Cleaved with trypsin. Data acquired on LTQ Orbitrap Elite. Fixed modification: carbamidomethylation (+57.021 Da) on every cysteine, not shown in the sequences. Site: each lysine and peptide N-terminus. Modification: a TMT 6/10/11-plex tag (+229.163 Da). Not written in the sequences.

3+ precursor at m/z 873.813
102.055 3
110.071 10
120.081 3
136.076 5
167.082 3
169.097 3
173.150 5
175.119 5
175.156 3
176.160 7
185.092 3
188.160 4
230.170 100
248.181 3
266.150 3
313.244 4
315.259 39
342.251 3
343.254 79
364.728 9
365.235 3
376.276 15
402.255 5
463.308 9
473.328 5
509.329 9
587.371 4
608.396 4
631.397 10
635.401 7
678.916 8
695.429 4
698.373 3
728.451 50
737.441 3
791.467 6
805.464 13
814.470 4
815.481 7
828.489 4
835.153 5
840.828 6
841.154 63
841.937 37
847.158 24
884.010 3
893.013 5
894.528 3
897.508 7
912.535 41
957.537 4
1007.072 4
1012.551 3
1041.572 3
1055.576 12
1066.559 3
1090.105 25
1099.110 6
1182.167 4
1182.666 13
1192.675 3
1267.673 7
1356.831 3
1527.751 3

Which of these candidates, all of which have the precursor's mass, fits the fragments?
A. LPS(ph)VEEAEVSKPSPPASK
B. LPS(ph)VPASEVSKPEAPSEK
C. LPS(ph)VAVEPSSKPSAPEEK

Which one? A, LPS(ph)VEEAEVSKPSPPASK.

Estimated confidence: very high
Fragment ions: 102.055 E immonium, 167.082 int. PS-H2O, 169.097 int. PA, 185.092 int. PS, 230.170 tag ion, 266.150 int. PPA, 315.259 a1, 343.254 b1, 364.728 y5++, 376.276 y1, 463.308 y2, 509.329 b3-H3PO4, 608.396 b4-H3PO4, 631.397 y4, 635.401 y8++, 678.916 y9++, 728.451 y5, 737.441 b5-H3PO4, 805.464 b11-H3PO4++, 815.481 y6, 828.489 y12++, 841.154 p-H3PO4+++, 884.010 y13-H2O++, 893.013 y13++, 894.528 y7-H2O, 897.508 b13-H3PO4++, 912.535 y7, 957.537 y14++, 1007.072 y15++, 1041.572 y16-H3PO4++, 1066.559 b8-H3PO4, 1090.105 y17-H3PO4++, 1356.831 y9